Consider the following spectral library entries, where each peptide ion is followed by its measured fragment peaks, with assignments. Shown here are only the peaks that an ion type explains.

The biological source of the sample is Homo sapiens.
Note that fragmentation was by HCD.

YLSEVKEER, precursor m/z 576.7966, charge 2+
136.075 39.4 = Imm-Y, 175.118 8.1 = y1+, 189.086 1.8 = int. SE-CO, 201.123 1.3 = int. LS, 217.081 4.5 = int. SE, 228.169 1.2 = int. VK, 249.159 65.5 = a2+, 277.154 19.9 = b2+,
304.160 18.8 = y2+, 316.148 2.3 = int. SEV, 330.686 4.3 = y5++, 346.175 2.5 = b3-H2O+, 364.185 4.9 = b3+, 386.203 3.2 = y6-H2O++, 395.207 2.2 = y6++, 429.718 4.4 = y7-H2O++,
433.202 9.4 = y3+, 438.723 38.3 = y7++, 475.217 3.1 = b4-H2O+, 486.258 2.4 = y8-H2O++, 493.229 3.2 = b4+, 495.265 20.8 = y8++, 561.298 21.2 = y4+, 564.298 1.4 = a5+,
567.792 7.3 = p-H2O++, 574.285 1.8 = b5-H2O+, 592.295 1.3 = b5+, 660.365 23.0 = y5+, 771.393 1.3 = y6-H2O+, 789.406 12.0 = y6+, 831.416 1.5 = b7-H2O+, 849.430 3.8 = b7+,
858.427 4.5 = y7-H2O+, 859.420 4.7 = y7-NH3+, 876.438 100.0 = y7+, 989.520 7.4 = y8+
Reliability: 99%

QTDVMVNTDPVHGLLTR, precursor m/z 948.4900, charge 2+
230.115 6.2 = b2+, 426.197 9.5 = b4-H2O+, 427.183 24.7 = b4-NH3+, 444.208 11.3 = b4+, 557.245 7.6 = b5-H2O+, 558.225 25.0 = b5-NH3+, 559.362 36.5 = y5+, 696.417 29.1 = y6+,
892.533 100.0 = y8+, 939.985 8.9 = p-NH3++, 1108.618 9.7 = y10+, 1222.655 37.4 = y11+, 1321.722 25.7 = y12+
Reliability: 99%

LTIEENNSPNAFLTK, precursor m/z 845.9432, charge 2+
120.082 5.7 = Imm-F, 129.103 31.2 = y1-H2O+, 130.087 17.7 = y1-NH3+, 147.114 26.5 = y1+, 187.145 49.4 = a2+, 197.130 52.5 = b2-H2O+, 212.105 16.1 = int. PN, 215.141 73.9 = b2+,
225.125 13.3 = int. IE-H2O, 230.152 10.5 = y2-H2O+, 241.084 14.6 = int. EE-H2O, 243.136 37.6 = int. IE, 248.162 55.8 = y2+, 259.094 11.3 = int. EE, 283.142 18.7 = int. PNA, 310.214 34.0 = b3-H2O+,
326.175 12.9 = int. TIE-H2O, 344.186 11.5 = int. TIE, 361.247 46.4 = y3+, 372.181 12.7 = int. IEE, 439.257 5.1 = b4-H2O+, 457.269 4.6 = b4+, 508.316 46.4 = y4+, 543.294 4.4 = int. PNAFL,
579.356 16.3 = y5+, 693.400 5.4 = y6+, 772.440 4.0 = y7-H2O+, 790.451 100.0 = y7+, 877.493 43.7 = y8+, 974.505 13.1 = y9-NH3+, 991.528 33.1 = y9+, 1088.551 10.6 = y10-NH3+,
1105.570 23.3 = y10+, 1217.600 6.4 = y11-NH3+, 1234.618 17.8 = y11+, 1346.631 4.0 = y12-NH3+, 1363.651 10.4 = y12+
Reliability: 99%